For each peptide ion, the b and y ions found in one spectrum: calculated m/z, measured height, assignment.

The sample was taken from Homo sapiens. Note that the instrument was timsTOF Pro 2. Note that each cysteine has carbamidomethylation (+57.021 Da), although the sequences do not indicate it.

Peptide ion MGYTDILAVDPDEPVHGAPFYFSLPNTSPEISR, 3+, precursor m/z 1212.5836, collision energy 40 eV
500.76 ... 90 y9++
568.21 ... 49 b5
601.33 ... 37 y5
681.29 ... 46 b6
688.36 ... 30 y6
794.38 ... 100 b7
865.41 ... 62 b8
877.94 ... 55 y15++
903.45 ... 18 y8
964.48 ... 34 b9
1000.51 ... 38 y9
1079.51 ... 8 b10
1145.03 ... 54 b21++
1173.08 ... 39 y21++
1176.56 ... 24 b11
1218.56 ... 68 b22++
1279.12 ... 35 y23++
1318.62 ... 29 b24++
1386.17 ... 25 y25++
1421.69 ... 67 y26++
1424.17 ... 49 b26++
1478.23 ... 48 y27++
1518.21 ... 71 b28++

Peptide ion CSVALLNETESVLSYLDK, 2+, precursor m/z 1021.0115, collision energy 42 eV
262.14 ... 100 y2
347.14 ... 54 b3
375.22 ... 50 y3
418.18 ... 82 b4
531.26 ... 51 b5
538.29 ... 30 y4
625.32 ... 35 y5
644.34 ... 73 b6
738.40 ... 33 y6
758.39 ... 9 b7
837.47 ... 35 y7
887.43 ... 48 b8
924.50 ... 38 y8
988.48 ... 13 b9
1053.55 ... 18 y9
1117.52 ... 32 b10
1154.59 ... 35 y10
1283.64 ... 39 y11
1397.68 ... 36 y12
1510.76 ... 32 y13
1623.85 ... 33 y14

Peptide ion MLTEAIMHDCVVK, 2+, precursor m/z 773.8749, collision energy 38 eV
245.13 ... 63 b2
246.18 ... 68 y2
505.28 ... 16 y4
546.26 ... 100 b5
620.31 ... 55 y5
659.34 ... 34 b6
757.37 ... 41 y6
888.41 ... 50 y7
1001.49 ... 31 y8
1072.53 ... 44 y9
1201.57 ... 55 y10
1202.50 ... 16 b10
1301.57 ... 49 b11
1302.62 ... 31 y11
1415.70 ... 26 y12

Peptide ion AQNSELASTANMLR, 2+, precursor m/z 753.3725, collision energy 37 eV
314.15 ... 60 b3
401.18 ... 64 b4
530.22 ... 67 b5
533.29 ... 36 y4
604.32 ... 54 y5
643.30 ... 66 b6
705.37 ... 24 y6
714.34 ... 75 b7
792.40 ... 87 y7
863.44 ... 100 y8
976.52 ... 53 y9
1105.57 ... 40 y10
1192.60 ... 44 y11
1306.64 ... 43 y12

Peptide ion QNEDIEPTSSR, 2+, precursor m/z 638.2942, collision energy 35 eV
262.15 ... 100 y2
349.18 ... 21 y3
372.15 ... 44 b3
450.23 ... 55 y4
547.28 ... 70 y5
676.33 ... 57 y6
789.41 ... 48 y7
904.44 ... 66 y8
1033.48 ... 95 y9

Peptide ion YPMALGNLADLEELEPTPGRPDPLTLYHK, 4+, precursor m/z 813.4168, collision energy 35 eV
542.30 ... 30 y9++
576.29 ... 26 b5
633.31 ... 27 b6
697.38 ... 82 y12++
747.35 ... 31 b7
747.91 ... 73 y13++
796.43 ... 81 y14++
860.43 ... 50 b8
860.95 ... 60 y15++
871.50 ... 41 y7
917.50 ... 100 y16++
931.47 ... 31 b9
982.02 ... 44 y17++
986.53 ... 80 y8
1046.50 ... 73 b10
1046.54 ... 69 y18++
1084.54 ... 52 b20++
1159.58 ... 18 b11
1160.59 ... 57 y20++
1196.11 ... 35 y21++
1288.62 ... 41 b12
1309.68 ... 20 y23++
1417.67 ... 21 b13

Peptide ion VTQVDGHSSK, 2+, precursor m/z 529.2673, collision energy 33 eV
515.26 ... 79 y5
630.28 ... 73 y6
729.35 ... 26 y7
857.41 ... 51 y8
958.46 ... 100 y9

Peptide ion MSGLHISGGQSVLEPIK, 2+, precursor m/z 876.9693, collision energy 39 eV
357.25 ... 100 y3
389.19 ... 99 b4
526.24 ... 48 b5
599.38 ... 25 y5
639.33 ... 79 b6
726.36 ... 52 b7
783.38 ... 84 b8
1114.61 ... 58 y11
1154.56 ... 48 b12
1396.69 ... 47 b14